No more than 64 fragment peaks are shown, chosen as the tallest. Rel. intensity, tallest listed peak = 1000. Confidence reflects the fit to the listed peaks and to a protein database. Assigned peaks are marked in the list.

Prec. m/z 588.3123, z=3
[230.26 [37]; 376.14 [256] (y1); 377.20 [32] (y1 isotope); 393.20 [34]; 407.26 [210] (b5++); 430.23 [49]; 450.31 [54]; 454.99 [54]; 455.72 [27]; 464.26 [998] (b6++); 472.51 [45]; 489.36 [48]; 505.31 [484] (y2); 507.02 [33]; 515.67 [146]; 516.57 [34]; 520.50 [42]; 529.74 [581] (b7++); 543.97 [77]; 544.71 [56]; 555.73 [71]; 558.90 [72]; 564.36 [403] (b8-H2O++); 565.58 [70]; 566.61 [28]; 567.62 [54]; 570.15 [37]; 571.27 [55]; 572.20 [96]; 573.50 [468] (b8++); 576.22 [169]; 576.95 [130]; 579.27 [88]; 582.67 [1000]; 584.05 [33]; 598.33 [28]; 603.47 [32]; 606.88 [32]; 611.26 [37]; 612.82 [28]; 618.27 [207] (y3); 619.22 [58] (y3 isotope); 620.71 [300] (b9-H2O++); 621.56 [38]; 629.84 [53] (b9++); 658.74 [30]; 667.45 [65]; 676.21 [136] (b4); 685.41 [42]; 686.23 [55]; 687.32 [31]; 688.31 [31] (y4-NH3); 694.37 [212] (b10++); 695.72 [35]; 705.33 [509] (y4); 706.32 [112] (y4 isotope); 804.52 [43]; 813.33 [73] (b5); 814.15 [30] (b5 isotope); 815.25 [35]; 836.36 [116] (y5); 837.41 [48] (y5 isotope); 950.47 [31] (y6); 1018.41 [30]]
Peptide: (tmt)-VMTDHNMSLEK(tmt) (high, 98%)
Modifications: a TMT 6/10/11-plex tag on the N-terminus and a TMT 6/10/11-plex tag on K11
Chemical formula: C69[13C]8H129N17[15N]2O23S2
Calculated mass: 1761.9159 Da
Mass error: -0.5 ppm
Intensity explained: 63%
Source protein: RB1-inducible coiled-coil protein 1 (Rb1cc1, Q9ESK9)
Protein's organism: Mus musculus
Precursor neutral mass: 1761.915 Da
Order not shown by the fragments: V1-D4

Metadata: The study covers Homo sapiens and Mus musculus. The sample: material: hippocampus; tmt channels: Ubqln2 knockout and wild type littermates mixed; method: TMT10-plex SPS-MS3, Orbitrap Fusion; fraction: 7. Cleavage enzyme: trypsin. The fragmentation method was CID. Low-resolution MS/MS; allow 0.5 m/z on fragment masses.